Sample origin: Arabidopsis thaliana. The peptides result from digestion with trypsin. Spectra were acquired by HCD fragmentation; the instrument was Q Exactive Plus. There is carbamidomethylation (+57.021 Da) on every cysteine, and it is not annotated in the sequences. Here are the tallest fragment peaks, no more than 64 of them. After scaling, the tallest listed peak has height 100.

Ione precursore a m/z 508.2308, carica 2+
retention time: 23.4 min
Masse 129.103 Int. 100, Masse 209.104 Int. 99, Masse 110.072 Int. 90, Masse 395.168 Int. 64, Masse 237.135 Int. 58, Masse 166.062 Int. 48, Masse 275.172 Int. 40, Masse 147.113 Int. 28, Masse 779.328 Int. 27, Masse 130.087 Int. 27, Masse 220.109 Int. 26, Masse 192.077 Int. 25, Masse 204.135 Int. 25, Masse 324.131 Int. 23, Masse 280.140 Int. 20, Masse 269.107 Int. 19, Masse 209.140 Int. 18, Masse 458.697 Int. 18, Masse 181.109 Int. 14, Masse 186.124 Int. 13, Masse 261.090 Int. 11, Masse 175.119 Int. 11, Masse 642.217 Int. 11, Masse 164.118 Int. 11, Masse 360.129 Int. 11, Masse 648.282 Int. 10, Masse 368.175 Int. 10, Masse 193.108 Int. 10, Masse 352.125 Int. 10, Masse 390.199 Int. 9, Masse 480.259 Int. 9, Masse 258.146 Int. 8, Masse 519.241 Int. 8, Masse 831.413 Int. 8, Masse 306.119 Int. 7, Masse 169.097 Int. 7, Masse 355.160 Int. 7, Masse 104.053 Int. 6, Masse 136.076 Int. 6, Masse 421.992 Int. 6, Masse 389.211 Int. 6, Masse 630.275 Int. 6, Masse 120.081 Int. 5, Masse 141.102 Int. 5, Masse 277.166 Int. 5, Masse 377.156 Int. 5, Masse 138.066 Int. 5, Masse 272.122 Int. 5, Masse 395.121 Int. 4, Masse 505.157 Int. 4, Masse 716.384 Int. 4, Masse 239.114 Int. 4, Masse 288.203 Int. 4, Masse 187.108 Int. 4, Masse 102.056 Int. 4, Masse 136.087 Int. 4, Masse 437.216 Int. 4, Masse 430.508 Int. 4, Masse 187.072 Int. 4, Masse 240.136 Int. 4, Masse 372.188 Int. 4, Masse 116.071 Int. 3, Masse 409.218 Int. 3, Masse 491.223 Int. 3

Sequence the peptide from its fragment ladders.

The precursor at m/z 508.2308 with charge 2+ has a neutral mass of 1014.447 Da.

Series: y; read from: C-terminus; start: water plus a proton (19.018):
y1 147.113: +128.095 = K
y2 204.135: +57.022 = G
y3 275.172: +71.037 = A
y4 390.199: +115.027 = D
y5 519.241: +129.042 = E
y6 648.282: +129.041 = E
y7 779.328: +131.046 = M
The last y ion falls 236.13 short of MH+, which corresponds to a gap consistent with H + V

b-ion series, N-terminus onward, starting at 1.007 (a proton):
b2 237.135: +236.128 = a gap consistent with H + V
b3 368.175: +131.040 = M

These steps get as far as {236.128}MEEDAGK, leaving the gaps open.

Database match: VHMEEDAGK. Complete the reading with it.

236.128: VH, 236.127 by calculation
Whole peptide: calculated 1014.444 Da, measured 1014.447.

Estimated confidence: near certain
Identified fragments: 102.056: imm E, 104.053: imm M, 110.072: imm H, 129.103: y(1)-H2O, 130.087: y(1)-NH3, 147.113: y(1), 186.124: y(2)-H2O, 187.108: y(2)-NH3, 204.135: y(2), 209.140: a(2), 237.135: b(2), 258.146: y(3)-NH3, 275.172: y(3), 368.175: b(3), 372.188: y(4)-H2O, 390.199: y(4), 458.697: y(8)++, 505.157: int. MEED, 519.241: y(5), 630.275: y(6)-H2O, 648.282: y(6), 779.328: y(7)